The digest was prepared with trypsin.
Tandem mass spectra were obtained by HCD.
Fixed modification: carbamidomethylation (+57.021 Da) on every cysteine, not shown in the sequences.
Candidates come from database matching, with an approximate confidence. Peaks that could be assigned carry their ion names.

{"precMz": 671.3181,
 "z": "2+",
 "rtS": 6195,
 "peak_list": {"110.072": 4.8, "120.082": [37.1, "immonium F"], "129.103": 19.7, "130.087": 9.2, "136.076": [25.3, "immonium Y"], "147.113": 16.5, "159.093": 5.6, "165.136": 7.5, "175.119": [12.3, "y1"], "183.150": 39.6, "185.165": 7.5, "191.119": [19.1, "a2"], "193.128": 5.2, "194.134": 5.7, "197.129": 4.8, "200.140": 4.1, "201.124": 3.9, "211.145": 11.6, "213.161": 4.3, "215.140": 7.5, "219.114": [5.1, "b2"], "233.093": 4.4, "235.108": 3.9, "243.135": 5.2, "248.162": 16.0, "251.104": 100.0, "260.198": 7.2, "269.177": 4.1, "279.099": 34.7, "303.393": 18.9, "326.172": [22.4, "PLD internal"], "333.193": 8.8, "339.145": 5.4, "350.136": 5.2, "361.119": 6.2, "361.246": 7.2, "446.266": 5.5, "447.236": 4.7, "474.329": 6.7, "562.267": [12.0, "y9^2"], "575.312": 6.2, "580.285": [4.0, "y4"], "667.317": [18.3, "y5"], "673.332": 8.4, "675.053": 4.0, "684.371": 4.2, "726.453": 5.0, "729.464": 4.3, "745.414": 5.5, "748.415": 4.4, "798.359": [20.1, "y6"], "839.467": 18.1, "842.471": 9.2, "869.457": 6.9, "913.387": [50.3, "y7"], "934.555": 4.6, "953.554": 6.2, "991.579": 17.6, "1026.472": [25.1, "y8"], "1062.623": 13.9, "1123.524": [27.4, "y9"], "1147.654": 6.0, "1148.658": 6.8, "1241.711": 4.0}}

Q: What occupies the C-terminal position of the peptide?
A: R, that is, arginine.

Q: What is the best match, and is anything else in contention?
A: AFPLDMSQYNR (firm)

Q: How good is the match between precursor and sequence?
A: The calculated value is m/z 671.3164, and the resulting error is +2.5 ppm.

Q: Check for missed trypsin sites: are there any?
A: No, none.

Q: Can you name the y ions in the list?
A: y1, y4, y5, y6, y7, y8 and y9.

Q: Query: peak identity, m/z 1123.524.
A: m/z 1123.524 corresponds to y9, i.e. the last 9 residues (PLDMSQYNR), charge 1+.